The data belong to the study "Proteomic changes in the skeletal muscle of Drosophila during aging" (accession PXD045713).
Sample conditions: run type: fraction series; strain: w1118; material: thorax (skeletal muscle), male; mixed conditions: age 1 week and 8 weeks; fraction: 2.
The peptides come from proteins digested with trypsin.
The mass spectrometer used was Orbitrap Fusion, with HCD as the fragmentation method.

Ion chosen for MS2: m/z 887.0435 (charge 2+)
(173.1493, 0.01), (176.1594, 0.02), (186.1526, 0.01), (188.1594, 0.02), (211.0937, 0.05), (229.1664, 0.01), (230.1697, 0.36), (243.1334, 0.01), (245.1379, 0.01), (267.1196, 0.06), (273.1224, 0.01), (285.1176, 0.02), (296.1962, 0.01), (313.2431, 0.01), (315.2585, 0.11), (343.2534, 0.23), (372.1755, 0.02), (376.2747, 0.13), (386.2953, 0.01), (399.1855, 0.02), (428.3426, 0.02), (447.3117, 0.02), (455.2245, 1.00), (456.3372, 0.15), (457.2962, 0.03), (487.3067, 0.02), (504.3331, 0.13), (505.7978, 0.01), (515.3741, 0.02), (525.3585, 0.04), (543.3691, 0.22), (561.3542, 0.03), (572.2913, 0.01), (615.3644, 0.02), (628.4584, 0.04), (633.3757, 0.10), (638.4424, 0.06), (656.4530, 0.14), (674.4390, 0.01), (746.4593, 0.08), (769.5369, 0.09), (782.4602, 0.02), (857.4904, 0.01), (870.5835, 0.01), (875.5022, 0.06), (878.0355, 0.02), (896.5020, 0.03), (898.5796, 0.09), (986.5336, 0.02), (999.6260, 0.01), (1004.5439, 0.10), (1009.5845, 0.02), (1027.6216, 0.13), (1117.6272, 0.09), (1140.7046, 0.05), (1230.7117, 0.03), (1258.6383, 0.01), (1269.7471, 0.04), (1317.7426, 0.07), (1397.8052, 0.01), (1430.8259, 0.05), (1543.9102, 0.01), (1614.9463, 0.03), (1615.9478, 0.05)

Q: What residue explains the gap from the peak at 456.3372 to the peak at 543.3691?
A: The two peaks differ by 87.0319; this matches serine (S), residue mass 87.0320.

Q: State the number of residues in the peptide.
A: It contains 11 residues.

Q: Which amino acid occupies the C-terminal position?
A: Lysine (K).

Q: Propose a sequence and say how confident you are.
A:
#1 (tmt)-LLSIIEEIEQK(tmt), near certain, 99%

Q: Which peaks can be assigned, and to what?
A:
230.1697,whole tag
243.1334,internal IE
315.2585,a(1)
343.2534,b(1)
372.1755,internal IEE
376.2747,y(1)
428.3426,a(2)
456.3372,b(2)
487.3067,y(2)-NH3
504.3331,y(2)
515.3741,a(3)
525.3585,b(3)-H2O
543.3691,b(3)
615.3644,y(3)-H2O
628.4584,a(4)
633.3757,y(3)
638.4424,b(4)-H2O
656.4530,b(4)
746.4593,y(4)
769.5369,b(5)
857.4904,y(5)-H2O
870.5835,a(6)
875.5022,y(5)
878.0355,prec-H2O(2+)
898.5796,b(6)
986.5336,y(6)-H2O
999.6260,a(7)
1004.5439,y(6)
1027.6216,b(7)
1117.6272,y(7)
1140.7046,b(8)
1230.7117,y(8)
1269.7471,b(9)
1317.7426,y(9)
1397.8052,b(10)
1430.8259,y(10)

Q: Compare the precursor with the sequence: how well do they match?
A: +1.3 ppm, based on a calculated m/z of 887.0423.

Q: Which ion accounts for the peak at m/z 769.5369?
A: m/z: 769.5369 | Ion: b(5) | Description: the first 5 residues (LLSII), charge 1+